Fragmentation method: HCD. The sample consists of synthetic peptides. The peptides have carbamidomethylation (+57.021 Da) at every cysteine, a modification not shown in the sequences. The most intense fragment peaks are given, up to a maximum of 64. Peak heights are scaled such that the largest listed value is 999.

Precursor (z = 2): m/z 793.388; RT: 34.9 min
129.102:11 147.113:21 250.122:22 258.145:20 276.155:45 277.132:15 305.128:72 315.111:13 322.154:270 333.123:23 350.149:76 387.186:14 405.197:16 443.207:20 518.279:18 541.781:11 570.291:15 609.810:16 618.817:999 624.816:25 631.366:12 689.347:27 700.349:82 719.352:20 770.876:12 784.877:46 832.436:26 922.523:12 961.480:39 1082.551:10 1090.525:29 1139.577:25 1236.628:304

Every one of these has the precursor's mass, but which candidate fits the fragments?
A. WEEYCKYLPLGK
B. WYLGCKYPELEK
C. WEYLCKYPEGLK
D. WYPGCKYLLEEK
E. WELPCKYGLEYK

Answer: D, WYPGCKYLLEEK.

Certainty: 99%
Fragment assignments: y(10)++ at 618.82, y(10)+ at 1236.63, a(2)+ at 322.15, y(11)++ at 700.35, b(2)+ at 350.15, precursor-NH3++ at 784.88, y(2)+ at 276.16, y(9)+ at 1139.58, y(1)+ at 147.11, int(PGCKYL) at 719.35, y(2)-H2O+ at 258.15, int(PGCK) at 443.21, y(4)+ at 518.28, y(10)-H2O++ at 609.81, y(3)+ at 405.20, y(9)++ at 570.29, y(3)-H2O+ at 387.19, int(PGC) at 315.11, y(5)+ at 631.37, y(7)+ at 922.52, y(8)++ at 541.78, y(1)-H2O+ at 129.10, y(8)+ at 1082.55